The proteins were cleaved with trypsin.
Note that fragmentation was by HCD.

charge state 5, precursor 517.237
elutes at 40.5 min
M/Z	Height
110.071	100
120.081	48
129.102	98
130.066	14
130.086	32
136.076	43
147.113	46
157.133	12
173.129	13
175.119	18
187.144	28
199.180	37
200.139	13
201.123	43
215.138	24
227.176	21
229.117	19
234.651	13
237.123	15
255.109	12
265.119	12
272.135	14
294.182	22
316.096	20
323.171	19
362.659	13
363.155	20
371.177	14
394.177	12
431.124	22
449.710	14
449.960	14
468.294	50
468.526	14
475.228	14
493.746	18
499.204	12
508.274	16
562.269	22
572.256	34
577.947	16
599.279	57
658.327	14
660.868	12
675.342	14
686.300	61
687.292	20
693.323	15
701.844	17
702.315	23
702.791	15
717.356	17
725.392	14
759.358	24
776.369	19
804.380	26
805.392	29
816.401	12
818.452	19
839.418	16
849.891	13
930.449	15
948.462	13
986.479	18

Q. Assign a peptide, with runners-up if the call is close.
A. DRWNNTPM(ox)DEALHFGHHDVFK
ID confidence: 0.99
Other candidates: none in contention

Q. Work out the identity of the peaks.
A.
- 147.113: y1
- 294.182: y2
- 508.274: y4
- 323.171: y5 2+
- 839.418: y7
- 986.479: y8
- 493.746: y8 2+
- 562.269: y9 2+
- 776.369: y13 2+
- 849.891: y14 2+
- 599.279: y15 3+
- 272.135: b2
- 572.256: b4
- 686.300: b5
- 394.177: b6 2+
- 129.102: y1-H2O
- 130.086: y1-NH3
- 255.109: b2-NH3
- 110.071: imm H
- 120.081: imm F